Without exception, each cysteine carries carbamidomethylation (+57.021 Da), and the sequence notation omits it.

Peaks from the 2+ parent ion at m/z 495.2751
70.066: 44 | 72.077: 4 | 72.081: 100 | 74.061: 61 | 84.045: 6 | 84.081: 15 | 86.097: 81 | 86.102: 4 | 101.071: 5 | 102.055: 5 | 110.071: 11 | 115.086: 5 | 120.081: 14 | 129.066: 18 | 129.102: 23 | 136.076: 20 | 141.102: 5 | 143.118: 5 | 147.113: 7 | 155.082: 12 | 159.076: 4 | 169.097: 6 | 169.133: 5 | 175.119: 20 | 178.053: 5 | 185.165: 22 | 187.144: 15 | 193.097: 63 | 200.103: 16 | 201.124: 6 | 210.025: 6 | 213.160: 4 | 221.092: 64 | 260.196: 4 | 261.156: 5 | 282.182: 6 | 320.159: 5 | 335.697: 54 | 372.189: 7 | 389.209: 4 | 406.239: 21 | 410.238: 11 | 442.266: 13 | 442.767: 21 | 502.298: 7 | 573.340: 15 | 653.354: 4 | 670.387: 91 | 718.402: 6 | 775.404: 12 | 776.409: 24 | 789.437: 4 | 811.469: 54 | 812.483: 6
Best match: GYVPALQNK
Posterior probability: 99%
Runners-up: none found
PTMs: none
Elemental formula: C45H72N12O13
Error: +1.5 ppm
Share of listed intensity explained: 61%
Taxon: Amycolatopsis mediterranei
Neutral mass: 988.536 Da
Identified fragments:
70.07: imm P
72.08: imm V
84.05: imm Q-NH3
84.08: imm K-NH3
86.10: imm L/I
101.07: imm Q
129.10: y1-H2O
136.08: imm Y
141.10: PA-CO internal
147.11: y1
169.10: PA internal
193.10: a2
221.09: b2
261.16: y2
282.18: PAL internal
320.16: b3
335.70: y6++
372.19: y3-NH3
389.21: y3
410.24: PALQ internal
502.30: y4
573.34: y5
653.35: y6-NH3
670.39: y6

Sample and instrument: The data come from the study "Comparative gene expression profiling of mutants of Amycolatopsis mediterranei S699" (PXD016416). The sample is from Amycolatopsis mediterranei S699. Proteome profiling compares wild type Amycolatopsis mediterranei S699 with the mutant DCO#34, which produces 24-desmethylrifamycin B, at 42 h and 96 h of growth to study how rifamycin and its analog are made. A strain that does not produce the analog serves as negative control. Conditions of this sample: material: cells. Enzymatic digestion was performed using trypsin. Instrument | Q Exactive.